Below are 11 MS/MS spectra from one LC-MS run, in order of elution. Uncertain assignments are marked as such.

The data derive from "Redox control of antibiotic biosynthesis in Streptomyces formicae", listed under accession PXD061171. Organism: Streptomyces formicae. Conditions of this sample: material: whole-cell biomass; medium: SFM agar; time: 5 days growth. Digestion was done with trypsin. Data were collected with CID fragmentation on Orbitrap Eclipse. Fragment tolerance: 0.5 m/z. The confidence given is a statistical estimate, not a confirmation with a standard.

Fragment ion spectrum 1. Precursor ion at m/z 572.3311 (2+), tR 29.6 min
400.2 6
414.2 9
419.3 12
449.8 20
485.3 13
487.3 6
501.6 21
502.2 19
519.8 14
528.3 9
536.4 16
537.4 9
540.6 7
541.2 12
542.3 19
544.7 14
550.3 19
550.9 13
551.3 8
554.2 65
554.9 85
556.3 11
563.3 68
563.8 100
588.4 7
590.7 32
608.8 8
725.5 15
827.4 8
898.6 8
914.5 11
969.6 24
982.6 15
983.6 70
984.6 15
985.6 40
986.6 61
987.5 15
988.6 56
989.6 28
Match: [TMTpro]-NHTGIAAR [near certain, 99%]
Bond coverage: 6 of 7 | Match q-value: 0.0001
Fragment ions: [(487.3, "y5"), (588.4, "y6"), (725.5, "y7"), (419.3, "b1"), (556.3, "b2"), (827.4, "b5"), (898.6, "b6"), (969.6, "b7"), (528.3, "a2"), (563.8, "precursor-H2O 2+")]

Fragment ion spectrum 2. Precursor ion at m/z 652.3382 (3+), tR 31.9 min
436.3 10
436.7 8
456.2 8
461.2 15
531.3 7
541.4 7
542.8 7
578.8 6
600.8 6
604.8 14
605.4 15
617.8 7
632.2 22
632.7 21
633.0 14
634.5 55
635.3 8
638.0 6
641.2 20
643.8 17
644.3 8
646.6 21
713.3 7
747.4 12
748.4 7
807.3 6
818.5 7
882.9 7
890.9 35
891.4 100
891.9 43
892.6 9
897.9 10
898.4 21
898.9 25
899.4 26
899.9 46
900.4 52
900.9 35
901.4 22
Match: [TMTpro]-NAQEAHEAIRPSGDR [very likely, 90%]
Bond coverage: 5 of 14 | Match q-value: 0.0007
Fragment ions: [(531.3, "y5"), (436.3, "y8 2+"), (604.8, "y11 2+"), (747.4, "b4"), (818.5, "b5"), (542.8, "b7 2+"), (891.4, "b14 2+"), (646.6, "precursor-H2O 3+"), (748.4, "b4 13C")]

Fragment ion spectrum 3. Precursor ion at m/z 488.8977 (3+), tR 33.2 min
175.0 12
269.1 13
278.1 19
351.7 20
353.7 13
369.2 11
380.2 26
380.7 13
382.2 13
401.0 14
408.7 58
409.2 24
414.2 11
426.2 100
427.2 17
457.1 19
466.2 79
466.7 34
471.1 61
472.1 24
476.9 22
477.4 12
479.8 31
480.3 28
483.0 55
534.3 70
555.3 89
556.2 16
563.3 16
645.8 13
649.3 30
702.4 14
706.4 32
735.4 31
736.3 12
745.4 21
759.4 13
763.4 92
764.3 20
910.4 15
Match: [TMTpro]-GGDDGGFEGGHR [near certain, 99%]
Bond coverage: 8 of 11 | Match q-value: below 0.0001
Fragment ions: [(175.0, "y1"), (369.2, "y3"), (426.2, "y4"), (555.3, "y5"), (278.1, "y5 2+"), (702.4, "y6"), (351.7, "y6 2+"), (759.4, "y7"), (380.2, "y7 2+"), (408.7, "y8 2+"), (466.2, "y9 2+"), (534.3, "b3"), (649.3, "b4"), (706.4, "b5"), (763.4, "b6"), (382.2, "b6 2+"), (910.4, "b7"), (645.8, "b11 2+"), (745.4, "b6-H2O"), (483.0, "precursor-H2O 3+"), (427.2, "y4 13C"), (556.2, "y5 13C"), (764.3, "b6 13C")]

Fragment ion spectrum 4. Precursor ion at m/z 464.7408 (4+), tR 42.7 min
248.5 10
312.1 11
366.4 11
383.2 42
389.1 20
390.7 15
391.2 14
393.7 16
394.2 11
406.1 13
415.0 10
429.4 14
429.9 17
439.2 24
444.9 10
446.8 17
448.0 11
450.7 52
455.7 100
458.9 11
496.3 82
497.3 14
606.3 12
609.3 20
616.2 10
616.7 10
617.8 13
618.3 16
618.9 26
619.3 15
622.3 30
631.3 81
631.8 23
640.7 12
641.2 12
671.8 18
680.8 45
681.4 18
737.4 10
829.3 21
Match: [TMTpro]-ATVDGHDC[Carbamidomethyl]TVLAHR [very likely, 90%]
Bond coverage: 5 of 13 | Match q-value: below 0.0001
Fragment ions: [(312.1, "y2"), (383.2, "y3"), (496.3, "y4"), (640.7, "y11 2+"), (631.3, "b9 2+"), (680.8, "b10 2+"), (737.4, "b11 2+"), (622.3, "b9-H2O 2+"), (497.3, "y4 13C")]

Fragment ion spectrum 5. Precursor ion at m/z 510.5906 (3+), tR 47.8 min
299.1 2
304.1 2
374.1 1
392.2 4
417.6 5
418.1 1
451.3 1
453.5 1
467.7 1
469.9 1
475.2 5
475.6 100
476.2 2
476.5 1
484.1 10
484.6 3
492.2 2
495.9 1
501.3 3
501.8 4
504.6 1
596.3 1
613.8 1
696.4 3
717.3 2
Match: [TMTpro]-LYDTHYEER [very likely, 90%]
Bond coverage: 3 of 8 | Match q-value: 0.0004
Fragment ions: [(304.1, "y2"), (417.6, "y6 2+"), (475.6, "y7 2+"), (696.4, "b3")]

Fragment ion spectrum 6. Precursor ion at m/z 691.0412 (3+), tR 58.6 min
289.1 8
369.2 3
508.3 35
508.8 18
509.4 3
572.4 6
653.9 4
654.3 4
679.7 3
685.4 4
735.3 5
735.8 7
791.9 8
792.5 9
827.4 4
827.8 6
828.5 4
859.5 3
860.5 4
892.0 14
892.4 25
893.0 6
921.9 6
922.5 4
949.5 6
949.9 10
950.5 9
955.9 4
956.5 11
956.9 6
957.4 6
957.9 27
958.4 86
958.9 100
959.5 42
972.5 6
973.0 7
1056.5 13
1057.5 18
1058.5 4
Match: [TMTpro]-K[TMTpro]YDQYYLAENR [very likely, 90%]
Bond coverage: 7 of 10 | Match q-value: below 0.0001
Fragment ions: [(289.1, "y2"), (1056.5, "y8"), (508.3, "b3 2+"), (572.4, "b4 2+"), (653.9, "b5 2+"), (735.3, "b6 2+"), (791.9, "b7 2+"), (827.4, "b8 2+"), (892.4, "b9 2+")]

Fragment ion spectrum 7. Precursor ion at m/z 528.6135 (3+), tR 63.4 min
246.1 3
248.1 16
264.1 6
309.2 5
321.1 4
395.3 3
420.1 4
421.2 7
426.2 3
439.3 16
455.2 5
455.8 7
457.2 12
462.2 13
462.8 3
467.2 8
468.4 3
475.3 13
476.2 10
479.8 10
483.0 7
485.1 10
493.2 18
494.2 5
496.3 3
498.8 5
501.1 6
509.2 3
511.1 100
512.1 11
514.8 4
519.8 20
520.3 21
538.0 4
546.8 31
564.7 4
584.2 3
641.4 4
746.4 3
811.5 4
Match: [TMTpro]-QLAEYEEIER [toss-up, 60%]
Fragment ions: [(746.4, "b4"), (455.2, "b5 2+"), (475.3, "y7-H2O 2+"), (511.1, "b6-H2O 2+ or y8-H2O 2+"), (519.8, "y8 2+ or b6 2+")]

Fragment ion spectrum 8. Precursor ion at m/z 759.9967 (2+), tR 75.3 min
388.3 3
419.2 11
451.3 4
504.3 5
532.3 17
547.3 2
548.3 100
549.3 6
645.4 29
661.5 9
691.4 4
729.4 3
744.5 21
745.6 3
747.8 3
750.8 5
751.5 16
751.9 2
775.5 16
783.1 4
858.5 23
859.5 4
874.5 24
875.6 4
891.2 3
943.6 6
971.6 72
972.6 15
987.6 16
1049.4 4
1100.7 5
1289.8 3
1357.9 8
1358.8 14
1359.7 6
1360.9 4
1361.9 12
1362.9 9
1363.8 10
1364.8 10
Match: [TMTpro]-NIIVNIPK[TMTpro] [near certain, 99%]
Bond coverage: 7 of 7 | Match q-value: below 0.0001
Fragment ions: [(451.3, "y1"), (548.3, "y2"), (661.5, "y3"), (775.5, "y4"), (388.3, "y4 2+"), (874.5, "y5"), (987.6, "y6"), (1100.7, "y7"), (419.2, "b1"), (532.3, "b2"), (645.4, "b3"), (744.5, "b4"), (858.5, "b5"), (971.6, "b6"), (504.3, "a2"), (943.6, "a6"), (549.3, "y2 13C"), (745.6, "b4 13C"), (859.5, "b5 13C"), (875.6, "y5 13C"), (972.6, "b6 13C")]

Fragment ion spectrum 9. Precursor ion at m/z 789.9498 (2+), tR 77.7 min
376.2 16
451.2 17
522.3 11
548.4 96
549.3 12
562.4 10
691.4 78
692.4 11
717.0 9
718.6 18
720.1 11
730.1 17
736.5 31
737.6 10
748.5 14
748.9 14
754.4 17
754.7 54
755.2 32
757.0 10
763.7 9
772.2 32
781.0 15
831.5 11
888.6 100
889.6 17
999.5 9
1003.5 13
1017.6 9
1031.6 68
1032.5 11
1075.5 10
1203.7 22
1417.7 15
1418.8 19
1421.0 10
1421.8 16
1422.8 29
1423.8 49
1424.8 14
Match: [TMTpro]-AWEPGWPK[TMTpro] [near certain, 98%]
Bond coverage: 5 of 7 | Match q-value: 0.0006
Fragment ions: [(451.2, "y1"), (548.4, "y2"), (888.6, "y5"), (1017.6, "y6"), (1203.7, "y7"), (376.2, "b1"), (562.4, "b2"), (691.4, "b3"), (1031.6, "b6"), (999.5, "y6-H2O"), (781.0, "precursor-H2O 2+"), (549.3, "y2 13C"), (692.4, "b3 13C"), (889.6, "y5 13C"), (1032.5, "b6 13C")]

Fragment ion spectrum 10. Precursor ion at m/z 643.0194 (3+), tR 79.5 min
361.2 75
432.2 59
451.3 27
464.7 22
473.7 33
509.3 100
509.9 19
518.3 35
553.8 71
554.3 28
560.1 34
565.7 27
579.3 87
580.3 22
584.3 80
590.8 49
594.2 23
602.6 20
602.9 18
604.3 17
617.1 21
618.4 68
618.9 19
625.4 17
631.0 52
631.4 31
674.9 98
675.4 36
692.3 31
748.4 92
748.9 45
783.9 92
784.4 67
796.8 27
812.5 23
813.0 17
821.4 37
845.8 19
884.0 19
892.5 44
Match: [TMTpro]-VVTTGTTAAELFAGER [very likely, 90%]
Bond coverage: 8 of 15 | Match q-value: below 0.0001
Fragment ions: [(361.2, "y3"), (432.2, "y4"), (579.3, "y5"), (692.3, "y6"), (821.4, "y7"), (892.5, "y8"), (604.3, "b3"), (518.3, "b8 2+"), (553.8, "b9 2+"), (618.4, "b10 2+"), (674.9, "b11 2+"), (748.4, "b12 2+"), (783.9, "b13 2+"), (812.5, "b14 2+"), (602.9, "y12-H2O 2+"), (509.3, "b8-H2O 2+"), (580.3, "y5 13C")]

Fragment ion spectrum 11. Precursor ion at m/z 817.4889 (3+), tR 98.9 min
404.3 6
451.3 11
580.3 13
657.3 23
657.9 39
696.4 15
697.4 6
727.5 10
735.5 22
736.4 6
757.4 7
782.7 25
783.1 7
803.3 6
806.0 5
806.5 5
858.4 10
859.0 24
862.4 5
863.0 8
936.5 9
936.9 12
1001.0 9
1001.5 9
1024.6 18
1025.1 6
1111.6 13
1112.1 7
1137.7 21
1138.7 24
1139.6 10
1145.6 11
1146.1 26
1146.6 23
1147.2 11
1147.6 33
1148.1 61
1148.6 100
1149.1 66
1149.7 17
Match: [TMTpro]-VTTEPIRPDLLALFEK[TMTpro] [near certain, 99%]
Bond coverage: 8 of 15 | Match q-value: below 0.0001
Fragment ions: [(451.3, "y1"), (580.3, "y2"), (727.5, "y3"), (1024.6, "y6"), (1137.7, "y7"), (858.4, "y12 2+"), (404.3, "b1"), (735.5, "b4"), (657.3, "b9 2+"), (806.0, "b12 2+"), (862.4, "b13 2+"), (936.5, "b14 2+"), (1001.0, "b15 2+"), (736.4, "b4 13C")]